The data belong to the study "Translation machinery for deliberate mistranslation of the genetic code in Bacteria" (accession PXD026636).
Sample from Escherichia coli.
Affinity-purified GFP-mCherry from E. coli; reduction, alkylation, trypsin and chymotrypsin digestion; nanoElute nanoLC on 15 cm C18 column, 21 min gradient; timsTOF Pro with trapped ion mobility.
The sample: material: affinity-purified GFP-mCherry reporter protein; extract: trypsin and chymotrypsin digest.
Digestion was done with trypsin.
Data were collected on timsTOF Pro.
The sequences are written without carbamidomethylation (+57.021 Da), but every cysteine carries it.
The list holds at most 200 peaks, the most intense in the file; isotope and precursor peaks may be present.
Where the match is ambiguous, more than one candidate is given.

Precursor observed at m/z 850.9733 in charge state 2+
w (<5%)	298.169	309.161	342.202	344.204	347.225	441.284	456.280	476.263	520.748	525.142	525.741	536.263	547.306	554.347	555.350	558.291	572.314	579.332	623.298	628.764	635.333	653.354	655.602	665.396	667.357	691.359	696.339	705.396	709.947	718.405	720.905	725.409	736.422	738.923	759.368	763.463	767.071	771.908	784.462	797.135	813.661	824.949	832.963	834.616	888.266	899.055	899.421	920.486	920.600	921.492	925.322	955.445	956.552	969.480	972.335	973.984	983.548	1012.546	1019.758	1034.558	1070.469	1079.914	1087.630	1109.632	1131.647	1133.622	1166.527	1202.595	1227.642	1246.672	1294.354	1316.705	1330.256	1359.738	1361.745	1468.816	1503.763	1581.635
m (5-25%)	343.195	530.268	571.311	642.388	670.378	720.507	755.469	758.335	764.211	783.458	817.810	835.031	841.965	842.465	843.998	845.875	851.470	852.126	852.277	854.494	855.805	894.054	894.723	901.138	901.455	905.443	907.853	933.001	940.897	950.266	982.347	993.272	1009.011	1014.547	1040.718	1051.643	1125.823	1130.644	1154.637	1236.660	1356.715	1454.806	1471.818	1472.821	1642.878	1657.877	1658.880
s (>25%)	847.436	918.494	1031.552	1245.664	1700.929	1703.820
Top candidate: TQLIDVIAEK[+43.0058]AELSK
Chance of being right: 90%
Modifications: carbamylation on K10 | Elemental formula: C74H129N19O26 | Share of listed intensity explained: 47% | Bonds covered: 11 of 14 | Source protein: DNA-binding protein HU-alpha (hupA, P0ACF2) | Residues: 4-18 | Organism: Escherichia coli | Measured neutral mass: 1699.932 Da
Fragment matches: y3 at 347.225; y4 at 476.263; y5 at 547.306; y6 at 718.405; y7 at 847.436; y8 at 918.494; y9 at 1031.552; y10 at 1130.644; y11 at 1245.664; y13 at 1471.818; y13++ at 736.422; b3 at 343.195; b4 at 456.280; b5 at 571.311; b6 at 670.378; b7 at 783.458; b8 at 854.494; b9 at 983.548; b10 at 1154.637; y8-NH3 at 901.455; y9-NH3 at 1014.547; y11-H2O at 1227.642; y13-NH3 at 1454.806; b6-NH3 at 653.354; b13-H2O++ at 725.409; prec-H2O++ at 841.965; prec-NH3++ at 842.465; prec at 1700.929; int(LID) at 342.202; b5 isotope at 572.314; b7 isotope at 784.462; y10 isotope at 1131.647; y11 isotope at 1246.672; y13 isotope at 1472.821